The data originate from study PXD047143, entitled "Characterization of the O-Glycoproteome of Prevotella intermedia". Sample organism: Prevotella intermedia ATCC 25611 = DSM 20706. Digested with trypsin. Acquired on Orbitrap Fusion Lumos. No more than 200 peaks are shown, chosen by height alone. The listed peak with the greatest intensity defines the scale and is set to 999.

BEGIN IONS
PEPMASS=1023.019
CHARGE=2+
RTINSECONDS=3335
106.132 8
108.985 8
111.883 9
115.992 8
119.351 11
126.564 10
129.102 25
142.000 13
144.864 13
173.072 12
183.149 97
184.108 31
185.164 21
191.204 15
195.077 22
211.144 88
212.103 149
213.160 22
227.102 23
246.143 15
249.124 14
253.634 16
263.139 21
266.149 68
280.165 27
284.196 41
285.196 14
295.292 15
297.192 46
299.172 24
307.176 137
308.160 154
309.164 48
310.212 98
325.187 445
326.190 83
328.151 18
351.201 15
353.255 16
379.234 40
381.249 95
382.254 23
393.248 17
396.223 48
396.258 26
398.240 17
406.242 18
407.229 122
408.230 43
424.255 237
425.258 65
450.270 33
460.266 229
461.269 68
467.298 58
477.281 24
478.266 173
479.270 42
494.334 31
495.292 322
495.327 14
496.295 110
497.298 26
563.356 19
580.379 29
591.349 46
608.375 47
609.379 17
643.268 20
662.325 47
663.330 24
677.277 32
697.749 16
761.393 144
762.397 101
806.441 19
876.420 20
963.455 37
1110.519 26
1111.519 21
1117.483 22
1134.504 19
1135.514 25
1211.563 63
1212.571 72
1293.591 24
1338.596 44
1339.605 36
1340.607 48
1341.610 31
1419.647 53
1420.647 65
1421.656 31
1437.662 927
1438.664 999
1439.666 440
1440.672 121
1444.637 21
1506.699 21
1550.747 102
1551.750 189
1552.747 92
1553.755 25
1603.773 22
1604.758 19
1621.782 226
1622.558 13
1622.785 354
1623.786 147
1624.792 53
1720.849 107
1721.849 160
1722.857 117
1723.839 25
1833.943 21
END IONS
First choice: NPIVALPETFSDVSDRWV
Estimated confidence: very high, 99%
Mods: none
Elemental formula: C93H141N23O29
Matched intensity: 91%
Observed mass: 2044.023 Da
Order not shown by the fragments: N1-P2, S14-D15, R16-V18
Fragment matches:
y12 M+1: 1438.664
y12: 1437.662
b3: 325.187
y12 M+2: 1439.666
y14 M+1: 1622.785
b5: 495.292
b4: 424.255
y3: 460.266
y14: 1621.782
y13 M+1: 1551.750
b5-NH3: 478.266
y15 M+1: 1721.849
b3-NH3: 308.160
b2: 212.103
y14 M+2: 1623.786
y6: 761.393
b3-H2O: 307.176
b4-NH3: 407.229
y12 M+3: 1440.672
y15 M+2: 1722.857
b5 M+1: 496.295
y15: 1720.849
y13: 1550.747
y6 M+1: 762.397
int(PIV): 310.212
int(PI-CO): 183.149
int(PIVA): 381.249
y13 M+2: 1552.747
int(PI): 211.144
b3 M+1: 326.190
y10 M+1: 1212.571
y3 M+1: 461.269
b4 M+1: 425.258
y12-NH3: 1420.647
y10: 1211.563
a5: 467.298
y12-H2O: 1419.647
y14 M+3: 1624.792
b3-NH3 M+1: 309.164
y11: 1340.607
b6: 608.375
y5: 662.325
a3: 297.192
b6-NH3: 591.349
b4-NH3 M+1: 408.230
b5-NH3 M+1: 479.270
int(IVA): 284.196
y8: 963.455
int(PETFSD): 677.277
y12-NH3 M+1: 1421.656
y11 M+1: 1341.610
a2: 184.108
int(PIVAL): 494.334
a6: 580.379
a4: 396.258
b5 M+2: 497.298
y9: 1110.519
y13 M+3: 1553.755
b5-H2O: 477.281
y5 M+1: 663.330
int(PE): 227.102
int(PIVA) M+1: 382.254
int(IV): 213.160
y14-H2O: 1603.773
b2-NH3: 195.077
y16: 1833.943
int(IV-CO): 185.164
y9 M+1: 1111.519
y7: 876.420
b4-H2O: 406.242
int(PET): 328.151
b6 M+1: 609.379
int(TF): 249.124
int(IVA) M+1: 285.196